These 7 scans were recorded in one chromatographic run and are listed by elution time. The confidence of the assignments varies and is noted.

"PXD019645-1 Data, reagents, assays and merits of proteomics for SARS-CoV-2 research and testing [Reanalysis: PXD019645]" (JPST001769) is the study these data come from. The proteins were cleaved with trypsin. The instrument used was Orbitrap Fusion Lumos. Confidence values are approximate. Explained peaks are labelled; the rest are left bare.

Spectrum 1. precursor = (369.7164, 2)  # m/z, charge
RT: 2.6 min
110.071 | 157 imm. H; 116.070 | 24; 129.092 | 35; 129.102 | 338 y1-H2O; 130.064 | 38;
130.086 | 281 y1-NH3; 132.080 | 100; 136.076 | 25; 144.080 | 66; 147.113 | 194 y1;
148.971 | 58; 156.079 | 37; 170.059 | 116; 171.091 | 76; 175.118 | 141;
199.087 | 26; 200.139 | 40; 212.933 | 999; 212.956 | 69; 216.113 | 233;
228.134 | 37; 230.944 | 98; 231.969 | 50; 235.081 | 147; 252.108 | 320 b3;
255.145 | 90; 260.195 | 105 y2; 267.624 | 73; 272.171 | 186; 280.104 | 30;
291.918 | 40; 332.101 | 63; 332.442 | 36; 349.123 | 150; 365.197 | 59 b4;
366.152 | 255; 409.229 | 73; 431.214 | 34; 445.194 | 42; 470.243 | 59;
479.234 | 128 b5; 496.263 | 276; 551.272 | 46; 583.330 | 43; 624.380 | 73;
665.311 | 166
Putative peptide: GHGLNIK, very weak, 35%

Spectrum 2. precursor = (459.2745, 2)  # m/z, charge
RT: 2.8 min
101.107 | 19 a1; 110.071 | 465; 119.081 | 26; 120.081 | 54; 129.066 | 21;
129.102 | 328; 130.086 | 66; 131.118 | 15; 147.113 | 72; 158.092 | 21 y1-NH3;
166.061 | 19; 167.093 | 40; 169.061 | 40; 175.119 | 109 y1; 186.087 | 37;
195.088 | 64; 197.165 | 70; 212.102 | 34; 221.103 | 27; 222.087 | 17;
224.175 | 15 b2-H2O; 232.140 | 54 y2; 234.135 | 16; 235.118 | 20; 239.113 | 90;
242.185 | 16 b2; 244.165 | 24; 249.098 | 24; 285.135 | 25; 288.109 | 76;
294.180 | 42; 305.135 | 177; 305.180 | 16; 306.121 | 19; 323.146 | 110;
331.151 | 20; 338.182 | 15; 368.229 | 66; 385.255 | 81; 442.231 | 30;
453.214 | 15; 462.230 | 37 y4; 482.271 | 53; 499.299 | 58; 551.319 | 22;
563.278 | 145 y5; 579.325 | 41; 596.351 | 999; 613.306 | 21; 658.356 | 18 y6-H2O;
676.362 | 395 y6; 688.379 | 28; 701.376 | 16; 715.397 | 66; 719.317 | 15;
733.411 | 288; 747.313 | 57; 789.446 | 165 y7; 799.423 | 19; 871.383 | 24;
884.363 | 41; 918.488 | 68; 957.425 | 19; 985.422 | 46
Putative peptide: KILTTEGR, strong, 95%

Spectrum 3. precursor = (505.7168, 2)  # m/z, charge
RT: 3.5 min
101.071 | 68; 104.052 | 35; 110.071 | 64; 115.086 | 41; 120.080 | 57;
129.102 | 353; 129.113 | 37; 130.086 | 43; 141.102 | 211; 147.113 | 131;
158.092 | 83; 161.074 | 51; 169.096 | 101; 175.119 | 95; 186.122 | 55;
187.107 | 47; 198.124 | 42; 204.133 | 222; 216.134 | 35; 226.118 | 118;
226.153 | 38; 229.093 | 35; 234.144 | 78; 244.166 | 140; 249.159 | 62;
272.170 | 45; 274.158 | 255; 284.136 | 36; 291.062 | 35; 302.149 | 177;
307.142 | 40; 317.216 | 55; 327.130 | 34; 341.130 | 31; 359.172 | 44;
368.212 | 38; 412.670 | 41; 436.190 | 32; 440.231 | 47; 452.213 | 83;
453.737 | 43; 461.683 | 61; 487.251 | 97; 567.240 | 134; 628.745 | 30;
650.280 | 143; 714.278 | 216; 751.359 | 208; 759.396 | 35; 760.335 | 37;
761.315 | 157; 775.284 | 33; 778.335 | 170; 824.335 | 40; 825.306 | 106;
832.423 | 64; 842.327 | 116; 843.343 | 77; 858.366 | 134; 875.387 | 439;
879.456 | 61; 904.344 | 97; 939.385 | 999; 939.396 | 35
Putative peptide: none found

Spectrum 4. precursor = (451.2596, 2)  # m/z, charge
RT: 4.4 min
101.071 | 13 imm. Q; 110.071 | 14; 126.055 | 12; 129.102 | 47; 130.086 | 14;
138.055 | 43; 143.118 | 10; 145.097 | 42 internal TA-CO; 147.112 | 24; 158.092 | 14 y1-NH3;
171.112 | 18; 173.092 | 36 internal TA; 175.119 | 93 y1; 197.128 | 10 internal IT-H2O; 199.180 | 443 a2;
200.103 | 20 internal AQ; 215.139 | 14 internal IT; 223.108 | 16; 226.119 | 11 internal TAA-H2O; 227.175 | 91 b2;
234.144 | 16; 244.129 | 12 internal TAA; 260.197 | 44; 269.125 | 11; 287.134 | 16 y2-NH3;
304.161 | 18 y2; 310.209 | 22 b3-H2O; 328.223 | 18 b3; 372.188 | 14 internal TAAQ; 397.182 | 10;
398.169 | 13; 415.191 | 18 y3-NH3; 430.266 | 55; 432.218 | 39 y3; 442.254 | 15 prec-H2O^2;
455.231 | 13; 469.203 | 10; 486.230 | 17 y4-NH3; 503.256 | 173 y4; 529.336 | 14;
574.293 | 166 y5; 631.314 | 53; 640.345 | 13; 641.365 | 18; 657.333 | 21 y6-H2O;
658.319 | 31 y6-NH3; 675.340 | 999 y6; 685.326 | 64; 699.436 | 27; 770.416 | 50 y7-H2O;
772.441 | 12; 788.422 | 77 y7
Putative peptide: LITAAQER, very strong, 98%

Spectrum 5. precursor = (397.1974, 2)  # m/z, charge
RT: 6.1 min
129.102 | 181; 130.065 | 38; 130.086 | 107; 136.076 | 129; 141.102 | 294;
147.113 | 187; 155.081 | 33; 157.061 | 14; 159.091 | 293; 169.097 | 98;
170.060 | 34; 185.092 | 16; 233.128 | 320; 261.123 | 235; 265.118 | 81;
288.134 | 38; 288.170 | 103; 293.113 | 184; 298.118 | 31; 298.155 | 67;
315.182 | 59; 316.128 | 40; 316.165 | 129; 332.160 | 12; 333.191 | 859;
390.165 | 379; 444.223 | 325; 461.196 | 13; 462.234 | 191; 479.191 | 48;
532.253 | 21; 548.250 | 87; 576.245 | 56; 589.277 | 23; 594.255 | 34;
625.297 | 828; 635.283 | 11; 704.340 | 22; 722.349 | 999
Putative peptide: no confident match

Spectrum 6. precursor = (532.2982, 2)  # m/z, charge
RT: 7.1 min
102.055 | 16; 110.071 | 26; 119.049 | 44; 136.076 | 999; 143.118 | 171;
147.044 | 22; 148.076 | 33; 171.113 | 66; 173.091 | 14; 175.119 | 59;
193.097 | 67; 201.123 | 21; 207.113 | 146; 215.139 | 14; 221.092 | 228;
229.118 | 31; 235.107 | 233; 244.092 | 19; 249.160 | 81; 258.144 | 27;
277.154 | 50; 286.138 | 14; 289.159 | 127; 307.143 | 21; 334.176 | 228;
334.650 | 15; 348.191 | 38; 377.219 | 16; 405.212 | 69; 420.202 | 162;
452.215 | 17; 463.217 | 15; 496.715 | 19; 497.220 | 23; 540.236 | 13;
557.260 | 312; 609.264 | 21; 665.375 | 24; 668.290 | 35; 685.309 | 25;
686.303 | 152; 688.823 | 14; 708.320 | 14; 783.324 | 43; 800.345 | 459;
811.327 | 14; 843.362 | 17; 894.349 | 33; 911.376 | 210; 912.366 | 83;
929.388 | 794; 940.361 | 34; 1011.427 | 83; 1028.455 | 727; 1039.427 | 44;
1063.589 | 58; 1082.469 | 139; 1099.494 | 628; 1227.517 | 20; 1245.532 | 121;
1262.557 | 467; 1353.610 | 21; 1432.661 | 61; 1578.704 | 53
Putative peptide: no confident match
Several fragments fit a peptide of similar m/z: YGIYAVENEHMNR/3 at m/z 532.58, with y1 175.12, b2 221.09, b3 334.18, y3 420.20, y4 557.26, y5 686.30, y6 800.35, y7 929.39, y8 1028.46, y9 1099.49, y10 1262.56, y12 1432.66

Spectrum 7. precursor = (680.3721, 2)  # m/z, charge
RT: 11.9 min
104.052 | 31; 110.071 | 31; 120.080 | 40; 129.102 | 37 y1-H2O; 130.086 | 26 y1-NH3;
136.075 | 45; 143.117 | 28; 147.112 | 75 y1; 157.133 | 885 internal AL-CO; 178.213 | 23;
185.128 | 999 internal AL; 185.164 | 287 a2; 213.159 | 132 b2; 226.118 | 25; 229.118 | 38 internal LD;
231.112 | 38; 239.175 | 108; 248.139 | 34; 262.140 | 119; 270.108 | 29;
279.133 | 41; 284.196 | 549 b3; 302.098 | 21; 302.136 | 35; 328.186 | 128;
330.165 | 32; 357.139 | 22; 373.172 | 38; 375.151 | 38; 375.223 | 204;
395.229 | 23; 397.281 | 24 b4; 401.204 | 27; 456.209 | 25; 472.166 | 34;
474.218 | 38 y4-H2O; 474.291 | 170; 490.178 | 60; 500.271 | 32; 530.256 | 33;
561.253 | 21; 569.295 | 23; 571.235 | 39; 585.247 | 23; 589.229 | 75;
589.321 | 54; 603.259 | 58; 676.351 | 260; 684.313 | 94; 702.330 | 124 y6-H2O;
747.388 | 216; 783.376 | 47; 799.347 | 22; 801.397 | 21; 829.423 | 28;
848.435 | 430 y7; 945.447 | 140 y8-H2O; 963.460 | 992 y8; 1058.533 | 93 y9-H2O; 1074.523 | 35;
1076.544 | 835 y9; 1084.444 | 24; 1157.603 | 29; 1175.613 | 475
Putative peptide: IVALDKDIEDTK, moderate, 65%